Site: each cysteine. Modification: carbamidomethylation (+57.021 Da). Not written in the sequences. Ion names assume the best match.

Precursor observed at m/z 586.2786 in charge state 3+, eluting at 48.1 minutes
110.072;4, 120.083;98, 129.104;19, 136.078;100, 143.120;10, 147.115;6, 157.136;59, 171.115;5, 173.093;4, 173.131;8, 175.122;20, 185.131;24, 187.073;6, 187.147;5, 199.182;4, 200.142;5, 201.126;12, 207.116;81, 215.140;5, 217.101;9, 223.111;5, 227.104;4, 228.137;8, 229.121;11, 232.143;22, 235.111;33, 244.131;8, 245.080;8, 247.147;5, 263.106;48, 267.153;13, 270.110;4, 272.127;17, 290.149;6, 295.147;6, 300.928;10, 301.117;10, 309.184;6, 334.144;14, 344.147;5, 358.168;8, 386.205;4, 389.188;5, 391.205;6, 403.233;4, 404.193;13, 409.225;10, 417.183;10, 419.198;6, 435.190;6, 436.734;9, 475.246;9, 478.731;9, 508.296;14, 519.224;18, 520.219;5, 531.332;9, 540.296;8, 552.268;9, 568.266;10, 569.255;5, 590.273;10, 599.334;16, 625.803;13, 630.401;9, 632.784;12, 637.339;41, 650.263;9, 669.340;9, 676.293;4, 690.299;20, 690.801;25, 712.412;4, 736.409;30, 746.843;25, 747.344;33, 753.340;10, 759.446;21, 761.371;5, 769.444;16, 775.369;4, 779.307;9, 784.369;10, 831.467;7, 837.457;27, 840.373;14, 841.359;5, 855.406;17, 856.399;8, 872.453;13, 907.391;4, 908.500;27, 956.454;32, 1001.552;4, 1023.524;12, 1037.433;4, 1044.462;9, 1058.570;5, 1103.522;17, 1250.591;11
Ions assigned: y1 +R 175.122 | y2 +D 290.149 | y3 +I 403.233 | y4 +H 540.296 | y5 +E 669.340 | y6 +D 784.369 | y7 +A 855.406 | y8 +T 956.454 | y8^2 478.731 | y9 +F 1103.522 | y9^2 552.268 | y10 +F 1250.591 | y10^2 625.803 | b2 +AY 235.111 | y3-NH3 386.205 | y7-H2O^2 419.198 | y13-NH3^2 753.340 | b2-H2O 217.101 | a2 207.116 | immonium H 110.072 | immonium F 120.083 | immonium Y 136.078
Top candidate: AYNGTFFTADEHIDR, probability 99%
Modifications: none
Elemental formula: C78H109N21O26
Theoretical neutral mass: 1755.7853 Da
Bonds covered: 11 of 14
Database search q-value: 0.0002
Source protein: D-alanine aminotransferase (dat, A0A7Z8CYZ4)
Location: 36-50
Taxon: Carnobacterium divergens
Residues the ladder does not order: A1-Y2, N3-T5
Further peaks fit a co-eluting peptide: FDATVEVAYR [z=2] - b2 263.106 | b3 334.144 | y3 409.225 | b4 435.190 | y4 508.296 | y5 637.339 | y6 736.409 | y7 837.457 | y8 908.500 | y9 1023.524

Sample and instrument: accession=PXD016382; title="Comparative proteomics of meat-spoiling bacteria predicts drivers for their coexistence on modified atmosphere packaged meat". The protein sample was treated with trypsin for digestion. Instrument: Q Exactive HF-X (fragmentation by HCD).